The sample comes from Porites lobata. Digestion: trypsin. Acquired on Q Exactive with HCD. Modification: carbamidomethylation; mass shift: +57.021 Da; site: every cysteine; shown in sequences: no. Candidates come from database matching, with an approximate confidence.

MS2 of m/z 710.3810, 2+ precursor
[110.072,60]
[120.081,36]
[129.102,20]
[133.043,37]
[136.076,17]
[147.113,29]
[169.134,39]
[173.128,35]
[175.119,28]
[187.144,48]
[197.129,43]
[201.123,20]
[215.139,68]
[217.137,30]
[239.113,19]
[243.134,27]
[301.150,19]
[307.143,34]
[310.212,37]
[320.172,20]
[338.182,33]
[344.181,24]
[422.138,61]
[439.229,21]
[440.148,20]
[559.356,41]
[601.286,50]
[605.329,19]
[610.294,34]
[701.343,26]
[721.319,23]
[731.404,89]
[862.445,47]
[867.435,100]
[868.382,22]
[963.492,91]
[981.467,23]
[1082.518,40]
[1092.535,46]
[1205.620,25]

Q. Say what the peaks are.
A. 175.119 (y1), 559.356 (y5), 731.404 (y7), 862.445 (y8), 963.492 (y9), 1092.535 (y10), 1205.620 (y11), 215.139 (b2), 197.129 (b2-18), 310.212 (b3-18), 187.144 (a2), 344.181 (int TLE)

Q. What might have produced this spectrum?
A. LTLETMGDSALIR (confidence 99%)

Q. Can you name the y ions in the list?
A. y1, y5, y7, y8, y9, y10 and y11.

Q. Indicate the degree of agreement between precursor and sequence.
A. The calculated value is m/z 710.3792, and the resulting error is +2.5 ppm.